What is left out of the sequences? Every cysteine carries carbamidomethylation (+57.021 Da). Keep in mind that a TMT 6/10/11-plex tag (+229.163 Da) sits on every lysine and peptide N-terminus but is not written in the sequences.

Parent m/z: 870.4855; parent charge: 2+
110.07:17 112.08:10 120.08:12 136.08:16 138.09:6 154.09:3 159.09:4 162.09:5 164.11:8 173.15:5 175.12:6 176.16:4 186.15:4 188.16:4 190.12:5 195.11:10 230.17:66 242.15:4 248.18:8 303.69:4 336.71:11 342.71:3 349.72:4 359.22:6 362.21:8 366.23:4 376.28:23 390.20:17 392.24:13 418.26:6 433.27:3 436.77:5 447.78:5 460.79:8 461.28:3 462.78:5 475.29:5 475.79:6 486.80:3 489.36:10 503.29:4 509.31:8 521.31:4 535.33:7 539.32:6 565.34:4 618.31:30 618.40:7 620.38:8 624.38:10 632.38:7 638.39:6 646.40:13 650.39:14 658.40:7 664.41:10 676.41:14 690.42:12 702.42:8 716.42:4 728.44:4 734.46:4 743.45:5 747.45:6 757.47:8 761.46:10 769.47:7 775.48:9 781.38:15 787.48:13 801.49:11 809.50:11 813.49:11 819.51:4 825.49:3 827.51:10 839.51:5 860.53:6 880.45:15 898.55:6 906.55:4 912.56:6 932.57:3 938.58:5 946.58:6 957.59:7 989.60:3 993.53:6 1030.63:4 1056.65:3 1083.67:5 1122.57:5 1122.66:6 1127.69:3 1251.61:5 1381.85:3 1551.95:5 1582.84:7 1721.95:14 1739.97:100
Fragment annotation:
ion	m/z
y1	376.28
y2	489.36
y3	618.40
y4	747.45
y5	860.53
y7	1122.66
b1	390.20
b2	503.29
b3	618.31
b4	781.38
b5	880.45
b6	993.53
b7	1122.57
b8	1251.61
a1	362.21
a2	475.29
parent	1739.97
Imm-Y	136.08
tag ion	230.17
Peptide call: CLDYVLEELK (0.99)
PTMs: only the fixed ones
Theoretical neutral mass: 1738.9581 Da
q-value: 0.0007
Stretches of unproven order: none

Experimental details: organism=Homo sapiens. Sample details: strain: iPSC line with NKX2-1 GFP and SFTPC tdTomato reporters; material: iPSC-derived alveolar epithelial type 2 cells; genotype: doxycycline-inducible KRAS G12D in AAVS1; extract: whole proteome; tmt mix: doxycycline vs vehicle. Digestion enzyme: trypsin. Instrument = Q Exactive HF-X. Fragment m/z values are singly charged equivalents where a charge could be assigned, and as recorded otherwise.